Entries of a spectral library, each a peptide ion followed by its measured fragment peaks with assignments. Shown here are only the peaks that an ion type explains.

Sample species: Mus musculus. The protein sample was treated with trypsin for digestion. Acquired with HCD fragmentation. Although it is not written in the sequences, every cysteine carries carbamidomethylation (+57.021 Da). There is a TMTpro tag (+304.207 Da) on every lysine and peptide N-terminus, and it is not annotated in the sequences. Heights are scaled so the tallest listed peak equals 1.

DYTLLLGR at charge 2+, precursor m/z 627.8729
136.076 <0.64> [imm(Y)]
158.092 <0.19> [y1-NH3]
175.119 <0.55> [y1]
215.114 <0.17> [y2-NH3]
232.141 <0.11> [y2]
420.243 <0.24> [b1]
583.303 <0.09> [b2]
618.872 <0.10> [precursor-H2O^2]
666.343 <0.11> [b3-H2O]
684.353 <0.29> [b3]
797.437 <0.78> [b4]
835.503 <1.00> [y7]
910.523 <0.55> [b5]
1023.605 <0.17> [b6]
1080.629 <0.15> [b7]
Match confidence: 99%

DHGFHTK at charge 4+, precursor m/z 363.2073
120.081 <0.23> [imm(F)]
195.088 <0.07> [internal HG]
239.114 <0.11> [internal HT]
257.140 <0.06> [internal FH-CO]
270.149 <0.09> [b2-H2O^2]
276.688 <0.04> [y2^2]
279.154 <0.26> [b2^2]
285.134 <0.05> [internal FH]
305.214 <0.41> [tag ion]
307.665 <0.25> [b3^2]
336.212 <0.23> [y3-H2O^2]
342.157 <0.11> [internal HGF]
345.217 <0.07> [y3^2]
420.242 <1.00> [b1]
438.256 <0.07> [y5-H2O^2]
443.204 <0.04> [internal GFHT]
447.263 <0.04> [y5^2]
449.729 <0.05> [b5^2]
451.321 <0.69> [y1]
500.254 <0.03> [b6^2]
534.359 <0.05> [y2-H2O]
552.368 <0.34> [y2]
557.300 <0.08> [b2]
614.322 <0.20> [b3]
733.396 <0.22> [a4]
743.381 <0.05> [b4-H2O]
761.390 <0.22> [b4]
Match confidence: 99%

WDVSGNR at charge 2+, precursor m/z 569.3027
145.061 <0.02> [internal SG]
158.092 <0.10> [y1-NH3]
159.092 <0.03> [imm(W)]
175.119 <0.32> [y1]
259.104 <0.02> [internal SGN]
272.135 <0.07> [y2-NH3]
305.214 <0.06> [tag ion]
329.157 <0.05> [y3-NH3]
346.183 <0.04> [y3]
416.188 <0.07> [y4-NH3]
433.216 <0.08> [y4]
463.300 <0.04> [a1]
491.293 <0.09> [b1]
514.273 <0.04> [y5-H2O]
515.258 <0.05> [y5-NH3]
532.284 <1.00> [y5]
560.298 <0.13> [precursor-H2O^2]
560.789 <0.14> [precursor-NH3^2]
606.321 <0.74> [b2]
630.285 <0.05> [y6-NH3]
647.311 <0.15> [y6]
705.390 <0.18> [b3]
774.414 <0.03> [b4-H2O]
792.422 <0.14> [b4]
831.426 <0.03> [b5-H2O]
849.444 <0.10> [b5]
935.488 <0.03> [a6]
963.490 <0.14> [b6]
Match confidence: 99%

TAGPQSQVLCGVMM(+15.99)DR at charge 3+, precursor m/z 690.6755
155.082 <0.03> [internal GP]
175.119 <0.18> [y1]
198.088 <0.03> [internal QS-H2O]
216.098 <0.20> [internal QS]
218.060 <0.03> [internal CG]
226.119 <0.24> [internal PQ]
274.122 <0.03> [internal LC]
283.140 <0.06> [internal GPQ]
290.146 <0.04> [y2]
295.140 <0.04> [internal PQS-H2O]
313.151 <0.03> [internal PQS]
315.166 <0.04> [internal SQV]
317.128 <0.05> [internal CGV]
373.183 <0.03> [y3-CH4SO]
406.263 <0.14> [b1]
437.182 <0.06> [y3]
442.675 <0.06> [y7^2]
477.300 <0.25> [b2]
504.224 <0.09> [y4-CH4SO]
516.311 <0.03> [b3-H2O]
534.321 <1.00> [b3]
568.222 <0.19> [y4]
603.292 <0.03> [y5-CH4SO]
660.314 <0.24> [y6-CH4SO]
667.290 <0.07> [y5]
724.312 <0.37> [y6]
731.440 <0.05> [a5]
759.433 <0.40> [b5]
820.344 <0.44> [y7-CH4SO]
828.455 <0.07> [b6-H2O]
846.466 <0.11> [b6]
884.343 <0.47> [y7]
933.429 <0.58> [y8-CH4SO]
956.514 <0.05> [b7-H2O]
957.500 <0.03> [b7-NH3]
974.524 <0.25> [b7]
997.427 <0.61> [y8]
1032.497 <0.17> [y9-CH4SO]
1073.592 <0.14> [b8]
1096.495 <0.19> [y9]
1160.555 <0.04> [y10-CH4SO]
1186.677 <0.06> [b9]
1224.556 <0.04> [y10]
1247.590 <0.06> [y11-CH4SO]
1311.588 <0.05> [y11]
Match confidence: 95%

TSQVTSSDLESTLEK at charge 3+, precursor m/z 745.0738
171.076 <0.08> [internal TS-H2O]
187.144 <0.04> [internal TL-CO]
189.087 <0.06> [internal TS]
201.123 <0.08> [internal VT]
215.139 <0.05> [internal TL]
229.118 <0.04> [internal DL]
243.134 <0.10> [internal LE]
272.088 <0.07> [internal SSD-H2O]
290.098 <0.08> [internal SSD]
305.214 <0.06> [tag ion]
358.160 <0.04> [internal DLE]
391.146 <0.14> [internal TSSD]
406.262 <0.06> [b1]
445.193 <0.03> [internal SDLE]
451.320 <0.63> [y1]
493.294 <0.04> [b2]
562.352 <0.11> [y2-H2O]
580.362 <1.00> [y2]
621.352 <0.43> [b3]
692.426 <0.06> [a4]
693.446 <0.40> [y3]
720.421 <0.74> [b4]
794.494 <0.17> [y4]
803.458 <0.07> [b5-H2O]
821.468 <0.41> [b5]
881.526 <0.29> [y5]
890.489 <0.05> [b6-H2O]
908.500 <0.14> [b6]
992.559 <0.04> [y6-H2O]
995.532 <0.09> [b7]
1010.568 <0.13> [y6]
1110.559 <0.65> [b8]
1223.645 <0.12> [b9]
1352.688 <0.11> [b10]
1522.759 <0.04> [b12-H2O]
Match confidence: 99%